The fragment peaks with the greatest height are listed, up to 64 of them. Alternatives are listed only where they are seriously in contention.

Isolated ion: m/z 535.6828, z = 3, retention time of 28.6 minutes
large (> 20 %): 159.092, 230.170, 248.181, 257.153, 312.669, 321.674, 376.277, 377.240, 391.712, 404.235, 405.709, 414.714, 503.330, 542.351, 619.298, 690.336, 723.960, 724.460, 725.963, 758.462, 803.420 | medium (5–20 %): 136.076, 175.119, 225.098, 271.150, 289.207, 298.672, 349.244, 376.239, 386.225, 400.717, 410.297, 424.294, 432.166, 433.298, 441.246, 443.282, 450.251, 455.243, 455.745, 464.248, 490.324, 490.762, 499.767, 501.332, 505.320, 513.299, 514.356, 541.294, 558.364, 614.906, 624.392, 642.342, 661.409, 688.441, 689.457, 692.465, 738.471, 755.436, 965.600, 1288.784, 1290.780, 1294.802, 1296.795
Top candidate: [TMT6plex]-FIK[TMT6plex]PGVEK[TMT6plex] [99%]
Mods: a TMT 6/10/11-plex tag on the N-terminus, a TMT 6/10/11-plex tag on K3 and a TMT 6/10/11-plex tag on K8 | Elemental formula: C68[13C]12H132N13[15N]3O17 | Explained intensity: 27% | Bonds covered: 7 of 7 | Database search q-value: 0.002 | Neutral mass: 1604.027 Da | Order not shown by the fragments: none
Peak identities:
m/z 376.277: y1
m/z 505.320: y2
m/z 661.409: y4
m/z 758.462: y5
m/z 558.364: y6^2
m/z 614.906: y7^2
m/z 377.240: b1
m/z 490.324: b2
m/z 424.294: b3^2
m/z 501.332: b5^2
m/z 542.351: b6-NH3^2
m/z 349.244: a1
m/z 230.170: tag ion

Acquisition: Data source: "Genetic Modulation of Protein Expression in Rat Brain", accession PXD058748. Biological source: Rattus norvegicus. Proteolysis was carried out with trypsin. Instrument = Orbitrap Fusion; fragmentation = HCD.